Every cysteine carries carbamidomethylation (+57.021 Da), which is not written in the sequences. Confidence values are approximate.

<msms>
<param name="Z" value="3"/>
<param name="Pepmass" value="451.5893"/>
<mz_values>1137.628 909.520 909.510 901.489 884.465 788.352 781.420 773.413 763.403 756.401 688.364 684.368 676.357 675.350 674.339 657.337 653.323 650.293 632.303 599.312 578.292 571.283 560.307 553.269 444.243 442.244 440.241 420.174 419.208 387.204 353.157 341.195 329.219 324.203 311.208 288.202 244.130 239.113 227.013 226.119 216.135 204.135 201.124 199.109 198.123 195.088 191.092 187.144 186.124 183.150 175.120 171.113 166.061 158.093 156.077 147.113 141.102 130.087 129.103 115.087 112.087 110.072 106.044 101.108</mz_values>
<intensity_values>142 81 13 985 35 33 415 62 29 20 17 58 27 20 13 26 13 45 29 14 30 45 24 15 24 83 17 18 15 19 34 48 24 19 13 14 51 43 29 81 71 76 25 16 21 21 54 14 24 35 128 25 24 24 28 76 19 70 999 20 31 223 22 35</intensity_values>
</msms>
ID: SKLDKPLETHGK
How sure: confident, 99%
Not ruled out: none found
Molecular formula: C59H101N17O19 | Calculated mass: 1351.7460 Da | Mass error: +0.1 ppm | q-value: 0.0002 | Taxon: Streptomyces rimosus | Neutral mass: 1351.746 Da | Stretches of unproven order: S1-K2
Explained peaks: 101.108 imm. K; 110.072 imm. H; 129.103 y1-H2O; 130.087 y1-NH3; 147.113 y1; 186.124 y2-H2O; 198.123 b2-H2O; 199.109 b2-NH3; 204.135 y2; 216.135 b2; 311.208 b3-H2O; 329.219 b3; 341.195 y3; 442.244 y4; 444.243 b4; 553.269 y5-H2O; 560.307 y10-H2O(2+); 571.283 y5; 578.292 int PLETH; 684.368 y6; 781.420 y7; 909.520 y8; 1137.628 y10

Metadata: Taxonomy: Streptomyces rimosus subsp. rimosus. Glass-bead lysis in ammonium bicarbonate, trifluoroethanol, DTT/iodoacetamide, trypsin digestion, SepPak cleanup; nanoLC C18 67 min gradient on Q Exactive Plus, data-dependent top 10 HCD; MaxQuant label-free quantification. Recorded for this sample: material: cells. Digestion was done with trypsin. Processing: isotope clusters collapsed and converted to charge 1; other peaks left as measured.